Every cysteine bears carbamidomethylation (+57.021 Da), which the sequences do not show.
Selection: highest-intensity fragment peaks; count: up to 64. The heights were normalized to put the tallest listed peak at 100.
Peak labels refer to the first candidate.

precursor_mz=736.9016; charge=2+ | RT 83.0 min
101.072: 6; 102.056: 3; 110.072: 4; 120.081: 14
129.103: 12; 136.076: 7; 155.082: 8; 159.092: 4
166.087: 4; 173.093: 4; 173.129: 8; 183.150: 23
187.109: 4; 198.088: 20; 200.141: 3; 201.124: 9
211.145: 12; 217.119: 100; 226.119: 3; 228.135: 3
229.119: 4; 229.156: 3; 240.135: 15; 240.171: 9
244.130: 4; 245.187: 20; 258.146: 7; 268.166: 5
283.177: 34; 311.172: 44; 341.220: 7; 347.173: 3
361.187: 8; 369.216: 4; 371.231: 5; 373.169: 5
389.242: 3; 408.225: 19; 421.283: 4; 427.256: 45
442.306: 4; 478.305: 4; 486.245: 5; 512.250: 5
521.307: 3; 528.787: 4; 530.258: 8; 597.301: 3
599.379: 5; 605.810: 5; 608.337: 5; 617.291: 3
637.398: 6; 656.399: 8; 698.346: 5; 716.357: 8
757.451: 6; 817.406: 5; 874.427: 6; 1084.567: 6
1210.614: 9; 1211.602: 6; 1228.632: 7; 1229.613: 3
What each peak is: {"245.19": "y2+ +LL", "389.24": "y4+ +GS", "599.38": "y6+ +PI", "656.40": "y7+ +G", "757.45": "y8+ +T", "244.13": "b2+ +DK", "530.26": "b5+ +NTA", "617.29": "b6+ +S", "716.36": "b7+ +V", "817.41": "b8+ +T", "874.43": "b9+ +G", "486.25": "b10++ +P", "1084.57": "b11+ +I", "1228.63": "b13+ +GS", "371.23": "y4-H2O+", "226.12": "b2-H2O+", "512.25": "b5-H2O+", "698.35": "b7-H2O+", "1210.61": "b13-H2O+", "1211.60": "b13-NH3+", "605.81": "b13-H2O++", "240.14": "int. ASV-H2O", "258.15": "int. ASV", "268.17": "int. GPI", "369.22": "int. TGPI"}
Possible identities:
* DKNTASVTGPIGSLL (98%)
Mass error: +0.3 ppm | Backbone bonds with an ion: 9 of 14 | Order not shown by the fragments: D1-K2, N3-A5, G12-S13

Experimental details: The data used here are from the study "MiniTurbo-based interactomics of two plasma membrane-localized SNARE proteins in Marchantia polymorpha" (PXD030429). Taxon: Marchantia polymorpha. Proteolysis was carried out with trypsin. Spectra were acquired by HCD fragmentation; the instrument was Q Exactive.